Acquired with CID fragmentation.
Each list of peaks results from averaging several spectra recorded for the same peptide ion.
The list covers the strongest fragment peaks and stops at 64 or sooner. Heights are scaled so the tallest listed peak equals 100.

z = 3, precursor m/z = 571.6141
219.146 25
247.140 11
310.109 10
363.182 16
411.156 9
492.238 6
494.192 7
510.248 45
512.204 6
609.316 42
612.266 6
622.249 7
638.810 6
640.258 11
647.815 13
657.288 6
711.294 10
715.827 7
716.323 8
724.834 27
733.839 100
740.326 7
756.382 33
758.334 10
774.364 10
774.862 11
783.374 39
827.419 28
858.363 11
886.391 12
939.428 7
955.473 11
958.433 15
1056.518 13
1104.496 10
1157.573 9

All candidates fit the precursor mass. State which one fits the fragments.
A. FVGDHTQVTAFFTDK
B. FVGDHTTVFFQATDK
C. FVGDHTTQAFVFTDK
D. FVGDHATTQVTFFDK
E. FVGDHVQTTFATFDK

The answer is C, FVGDHTTQAFVFTDK. Matching b and y ions: 9 for A, 10 for B, 16 for C, 7 for D and 6 for E.

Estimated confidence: 99%
Assignments:
733.839: y13²⁺
510.248: y4
609.316: y5
783.374: y14²⁺
756.382: y6
827.419: y7
724.834: y13-H2O²⁺
219.146: a2
363.182: y3
1056.518: y9
647.815: y11²⁺
886.391: b8
774.862: y14-H2O²⁺ iso1
247.140: b2
955.473: y8
310.109: GDH internal
1104.496: b10
758.334: b7
774.364: y14-H2O²⁺
411.156: GDHT internal
1157.573: y10
740.326: b7-H2O
638.810: y11-H2O²⁺
492.238: y4-H2O
657.288: b6